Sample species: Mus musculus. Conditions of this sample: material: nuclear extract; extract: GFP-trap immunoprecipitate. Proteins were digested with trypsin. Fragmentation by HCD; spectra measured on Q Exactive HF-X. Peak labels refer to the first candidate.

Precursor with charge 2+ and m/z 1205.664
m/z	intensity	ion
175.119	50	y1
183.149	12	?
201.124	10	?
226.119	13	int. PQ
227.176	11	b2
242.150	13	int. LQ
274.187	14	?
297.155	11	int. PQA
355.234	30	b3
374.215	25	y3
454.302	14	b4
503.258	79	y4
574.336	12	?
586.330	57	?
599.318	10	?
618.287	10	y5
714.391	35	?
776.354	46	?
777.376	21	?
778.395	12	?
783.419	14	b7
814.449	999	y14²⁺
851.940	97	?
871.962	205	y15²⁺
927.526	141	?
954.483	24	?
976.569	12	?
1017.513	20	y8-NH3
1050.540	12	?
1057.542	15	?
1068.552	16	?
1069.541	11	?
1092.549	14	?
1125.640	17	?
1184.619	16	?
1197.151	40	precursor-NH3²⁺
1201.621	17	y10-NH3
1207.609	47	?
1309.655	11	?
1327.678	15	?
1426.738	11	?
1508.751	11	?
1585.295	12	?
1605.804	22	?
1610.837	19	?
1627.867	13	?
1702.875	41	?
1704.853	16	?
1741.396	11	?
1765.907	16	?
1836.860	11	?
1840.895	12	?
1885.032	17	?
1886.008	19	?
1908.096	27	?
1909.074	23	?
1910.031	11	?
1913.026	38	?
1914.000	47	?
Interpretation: LLQVVDDPQALAIFLRDEQAR (confidence 90%)
PTMs: none
Calculated mass: 2409.3016 Da
Intensity explained: 60%
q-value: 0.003
Source protein: Glutamate-rich WD repeat-containing protein 1 (Grwd1, Q810D6)
Observed mass: 2409.313 Da
Stretches of unproven order: V5-D6, P8-R16, Q19-A20